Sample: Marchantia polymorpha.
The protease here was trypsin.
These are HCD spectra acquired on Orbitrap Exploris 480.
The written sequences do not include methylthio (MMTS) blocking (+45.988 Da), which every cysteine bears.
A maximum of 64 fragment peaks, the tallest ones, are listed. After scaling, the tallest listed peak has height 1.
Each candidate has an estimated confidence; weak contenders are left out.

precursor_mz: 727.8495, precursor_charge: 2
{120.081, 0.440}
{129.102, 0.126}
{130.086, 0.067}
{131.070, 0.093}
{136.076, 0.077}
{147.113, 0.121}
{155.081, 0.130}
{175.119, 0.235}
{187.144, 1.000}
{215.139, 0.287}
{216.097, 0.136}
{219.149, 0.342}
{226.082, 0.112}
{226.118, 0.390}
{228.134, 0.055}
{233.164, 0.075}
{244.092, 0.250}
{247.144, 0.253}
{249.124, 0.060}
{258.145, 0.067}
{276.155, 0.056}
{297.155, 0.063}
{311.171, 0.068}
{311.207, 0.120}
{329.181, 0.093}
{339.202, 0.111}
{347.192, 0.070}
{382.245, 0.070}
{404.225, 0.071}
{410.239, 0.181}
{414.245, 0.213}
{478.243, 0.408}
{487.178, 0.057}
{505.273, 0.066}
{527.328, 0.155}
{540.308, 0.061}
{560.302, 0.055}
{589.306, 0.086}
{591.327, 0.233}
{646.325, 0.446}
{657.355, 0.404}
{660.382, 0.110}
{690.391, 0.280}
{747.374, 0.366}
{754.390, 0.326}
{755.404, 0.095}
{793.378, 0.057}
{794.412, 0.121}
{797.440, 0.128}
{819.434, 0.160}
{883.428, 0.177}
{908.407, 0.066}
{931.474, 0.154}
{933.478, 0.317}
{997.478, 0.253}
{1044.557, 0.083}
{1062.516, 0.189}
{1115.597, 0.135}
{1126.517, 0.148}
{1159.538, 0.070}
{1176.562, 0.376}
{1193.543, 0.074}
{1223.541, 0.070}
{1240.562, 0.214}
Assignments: y1 at 175.119; y4 at 478.243; y5 at 591.327; y6 at 754.390; y7 at 883.428; y8 at 997.478; y9 at 1126.517; y10 at 1240.562; b2 at 215.139; b3 at 329.181; y4-64 at 414.245; y5-64 at 527.328; y6-64 at 690.391; y7-64 at 819.434; y8-64 at 933.478; y9-64 at 1062.516; y10-64 at 1176.562; y10-17 at 1223.541; b3-18 at 311.171; a2 at 187.144; int. NENE at 487.178; imm. Y at 136.076
Assignment: TLNENEYIGM[+15.9949]VR
Match probability: 99%
Molecular formula: C61H99N17O22S
Monoisotopic mass: 1453.6871 Da
Error: -1.8 ppm
Intensity explained: 47%
Bond coverage: 8 of 11
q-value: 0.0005
Neutral mass: 1453.684 Da
Residues whose order the peaks leave open: T1-L2, G9-V11